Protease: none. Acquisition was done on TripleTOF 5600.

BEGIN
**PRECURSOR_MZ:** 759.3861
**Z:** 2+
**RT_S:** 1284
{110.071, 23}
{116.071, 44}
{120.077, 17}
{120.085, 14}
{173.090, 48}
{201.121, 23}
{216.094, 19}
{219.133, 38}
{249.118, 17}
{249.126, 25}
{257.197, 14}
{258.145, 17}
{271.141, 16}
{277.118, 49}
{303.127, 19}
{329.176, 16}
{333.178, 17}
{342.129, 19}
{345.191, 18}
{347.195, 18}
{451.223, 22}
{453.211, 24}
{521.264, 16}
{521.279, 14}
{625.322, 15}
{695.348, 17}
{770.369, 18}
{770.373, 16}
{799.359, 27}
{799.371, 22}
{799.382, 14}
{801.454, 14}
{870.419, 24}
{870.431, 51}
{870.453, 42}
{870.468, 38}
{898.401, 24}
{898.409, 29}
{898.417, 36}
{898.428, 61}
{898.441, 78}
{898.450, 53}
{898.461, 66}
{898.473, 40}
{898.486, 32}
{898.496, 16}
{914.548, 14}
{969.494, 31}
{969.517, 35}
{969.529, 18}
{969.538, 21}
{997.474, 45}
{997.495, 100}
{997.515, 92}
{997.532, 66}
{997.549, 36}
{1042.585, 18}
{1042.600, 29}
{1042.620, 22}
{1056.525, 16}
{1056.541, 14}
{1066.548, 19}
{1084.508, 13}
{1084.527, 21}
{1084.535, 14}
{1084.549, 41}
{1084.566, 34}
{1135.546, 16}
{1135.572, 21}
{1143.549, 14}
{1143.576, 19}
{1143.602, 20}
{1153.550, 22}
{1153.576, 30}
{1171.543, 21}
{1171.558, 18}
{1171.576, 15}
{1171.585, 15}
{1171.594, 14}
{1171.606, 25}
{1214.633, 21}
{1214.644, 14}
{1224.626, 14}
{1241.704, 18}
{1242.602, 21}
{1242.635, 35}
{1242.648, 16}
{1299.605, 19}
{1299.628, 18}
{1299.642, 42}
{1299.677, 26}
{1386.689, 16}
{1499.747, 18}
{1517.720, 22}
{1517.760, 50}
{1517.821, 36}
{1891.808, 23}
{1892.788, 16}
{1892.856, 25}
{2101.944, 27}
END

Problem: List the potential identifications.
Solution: {"AGPWGRCAVVSSAGSL": "99%"}

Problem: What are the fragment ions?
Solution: 201.12 is y2-H2O, 219.13 is y2, 258.15 is y3-H2O, 329.18 is y4-H2O, 347.20 is y4, 521.26 is y6, 625.32 is b6, 695.35 is y14++, 799.37 is b8, 898.44 is b9, 969.52 is a10, 997.50 is b10, 1056.54 is a11, 1084.54 is b11, 1143.58 is a12, 1153.55 is b12-H2O, 1171.58 is b12, 1242.60 is b13, 1299.63 is b14, 1517.76 is parent

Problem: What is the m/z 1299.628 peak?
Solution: Peak m/z 1299.628 -> b14: the first 14 residues (AGPWGRCAVVSSAG), charge 1+.

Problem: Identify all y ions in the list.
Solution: y2, y4, y6 and y14.